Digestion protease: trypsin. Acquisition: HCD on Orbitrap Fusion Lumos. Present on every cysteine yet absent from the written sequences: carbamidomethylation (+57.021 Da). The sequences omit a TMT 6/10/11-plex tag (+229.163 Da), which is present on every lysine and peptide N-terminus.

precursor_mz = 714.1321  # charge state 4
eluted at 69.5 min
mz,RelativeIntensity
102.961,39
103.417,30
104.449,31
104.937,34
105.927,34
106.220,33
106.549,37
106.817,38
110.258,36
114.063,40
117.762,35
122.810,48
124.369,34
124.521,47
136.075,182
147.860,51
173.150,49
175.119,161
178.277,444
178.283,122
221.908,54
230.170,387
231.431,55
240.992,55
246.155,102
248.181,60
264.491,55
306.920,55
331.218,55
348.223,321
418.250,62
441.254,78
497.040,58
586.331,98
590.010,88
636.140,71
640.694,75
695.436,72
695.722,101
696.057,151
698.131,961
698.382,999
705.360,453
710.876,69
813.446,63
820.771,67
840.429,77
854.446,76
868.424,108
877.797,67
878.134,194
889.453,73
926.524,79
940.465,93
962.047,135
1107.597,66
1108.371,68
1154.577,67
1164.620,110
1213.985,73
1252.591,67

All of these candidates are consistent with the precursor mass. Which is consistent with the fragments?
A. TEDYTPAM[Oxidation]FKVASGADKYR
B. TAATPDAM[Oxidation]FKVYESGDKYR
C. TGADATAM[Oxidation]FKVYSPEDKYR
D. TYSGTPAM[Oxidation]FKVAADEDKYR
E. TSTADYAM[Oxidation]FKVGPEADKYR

Answer: E, TSTADYAM[Oxidation]FKVGPEADKYR.

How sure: 0.99
Peak annotations: 698.382: precursor-CH4SO++++ 13C | 698.131: precursor-CH4SO++++ | 705.360: b5+ | 230.170: tag ion | 348.223: y3++ | 136.075: Y immonium | 175.119: y1+ | 1164.620: y8+ | 868.424: b6+ | 590.010: y11+++ | 441.254: y5++ | 840.429: a6+ | 695.436: y3+ | 1107.597: y7+ | 418.250: b2+ | 331.218: b1+